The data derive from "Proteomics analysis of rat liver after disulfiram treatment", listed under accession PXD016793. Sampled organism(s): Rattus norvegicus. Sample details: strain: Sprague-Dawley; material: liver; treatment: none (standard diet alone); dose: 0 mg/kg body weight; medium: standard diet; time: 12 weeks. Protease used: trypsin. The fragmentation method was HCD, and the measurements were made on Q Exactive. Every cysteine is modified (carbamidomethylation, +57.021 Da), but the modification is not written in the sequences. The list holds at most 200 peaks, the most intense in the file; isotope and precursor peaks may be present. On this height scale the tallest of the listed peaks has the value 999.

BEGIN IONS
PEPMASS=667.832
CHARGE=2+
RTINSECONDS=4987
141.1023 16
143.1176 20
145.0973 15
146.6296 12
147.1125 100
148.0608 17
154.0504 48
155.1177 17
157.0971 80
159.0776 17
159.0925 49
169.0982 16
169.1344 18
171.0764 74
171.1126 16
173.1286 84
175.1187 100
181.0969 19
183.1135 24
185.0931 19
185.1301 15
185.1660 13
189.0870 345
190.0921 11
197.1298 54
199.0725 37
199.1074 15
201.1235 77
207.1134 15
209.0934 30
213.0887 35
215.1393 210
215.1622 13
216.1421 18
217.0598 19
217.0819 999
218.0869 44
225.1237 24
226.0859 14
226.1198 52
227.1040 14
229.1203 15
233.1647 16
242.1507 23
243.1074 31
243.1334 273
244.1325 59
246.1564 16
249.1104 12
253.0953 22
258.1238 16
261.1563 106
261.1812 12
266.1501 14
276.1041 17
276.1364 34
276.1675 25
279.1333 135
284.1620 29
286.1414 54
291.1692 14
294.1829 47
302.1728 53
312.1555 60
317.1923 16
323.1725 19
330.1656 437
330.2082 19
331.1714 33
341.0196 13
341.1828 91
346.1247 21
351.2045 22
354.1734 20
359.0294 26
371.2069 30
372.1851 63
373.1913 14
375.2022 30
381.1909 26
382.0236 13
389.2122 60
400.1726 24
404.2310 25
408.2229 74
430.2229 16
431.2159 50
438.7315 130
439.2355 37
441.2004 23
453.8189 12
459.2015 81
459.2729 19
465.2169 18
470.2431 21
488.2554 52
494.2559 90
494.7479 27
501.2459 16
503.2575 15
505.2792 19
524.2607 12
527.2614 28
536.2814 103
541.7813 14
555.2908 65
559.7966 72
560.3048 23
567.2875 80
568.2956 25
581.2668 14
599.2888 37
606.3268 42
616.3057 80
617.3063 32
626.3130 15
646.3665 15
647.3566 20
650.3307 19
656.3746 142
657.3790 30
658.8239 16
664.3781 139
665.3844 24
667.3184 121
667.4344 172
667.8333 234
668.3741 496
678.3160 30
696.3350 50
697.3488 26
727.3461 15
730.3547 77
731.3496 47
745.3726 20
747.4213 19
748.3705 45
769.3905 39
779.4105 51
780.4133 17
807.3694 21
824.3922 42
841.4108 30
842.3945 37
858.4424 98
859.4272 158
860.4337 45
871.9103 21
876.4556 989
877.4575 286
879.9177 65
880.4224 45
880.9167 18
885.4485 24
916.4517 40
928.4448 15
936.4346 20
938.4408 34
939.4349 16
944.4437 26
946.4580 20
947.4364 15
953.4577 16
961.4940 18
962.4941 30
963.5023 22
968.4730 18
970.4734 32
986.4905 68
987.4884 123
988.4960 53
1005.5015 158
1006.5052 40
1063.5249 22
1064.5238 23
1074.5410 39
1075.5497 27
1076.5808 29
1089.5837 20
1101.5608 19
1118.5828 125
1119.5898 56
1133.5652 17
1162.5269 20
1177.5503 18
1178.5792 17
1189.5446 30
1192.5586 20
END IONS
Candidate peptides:
1. SELEPDKFQNK [0.99]
PTMs: none
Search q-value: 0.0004
Assigned peaks: 217.08 is b2, 876.46 is y7, 330.17 is b3, 189.09 is a2, 877.46 is y7 isotope, 243.13 is int EL, 667.83 is parent++, 215.14 is int EL-CO, 1005.50 is y8, 859.43 is y7-NH3, 664.38 is y5, 438.73 is y7++, 1118.58 is y9, 987.49 is y8-H2O, 261.16 is y2, 536.28 is y4, 147.11 is y1, 858.44 is y7-H2O, 341.18 is int PDK, 616.31 is int PDKFQ, 730.35 is int PDKFQN, 559.80 is y9++, 372.19 is y3-NH3, 389.21 is y3, 312.16 is b3-H2O, 244.13 is y2-NH3, 1119.59 is y9 isotope, 302.17 is a3, 988.50 is y8-H2O isotope, 779.41 is y6, 860.43 is y7-NH3 isotope, 218.09 is b2 isotope, 1006.51 is y8 isotope, 439.24 is y7++ isotope, 199.07 is b2-H2O, 213.09 is int PD, 276.14 is int FQ, 331.17 is b3 isotope, 617.31 is int PDKFQ isotope, 243.11 is int QN, 209.09 is int EP-H2O, 404.23 is int KFQ, 225.12 is int EL-H2O, 665.38 is y5 isotope, 441.20 is b4-H2O, 946.46 is b8, 647.36 is y5-NH3, 1101.56 is y9-NH3, 185.09 is int PD-CO, 465.22 is b8-NH3++, 216.14 is int EL-CO isotope, 780.41 is y6 isotope, 430.22 is y7-NH3++, 658.82 is parent-H2O++, 503.26 is y8++, 199.11 is int EP-CO, 928.44 is b8-H2O, 227.10 is int EP, 373.19 is y3-NH3 isotope, 190.09 is a2 isotope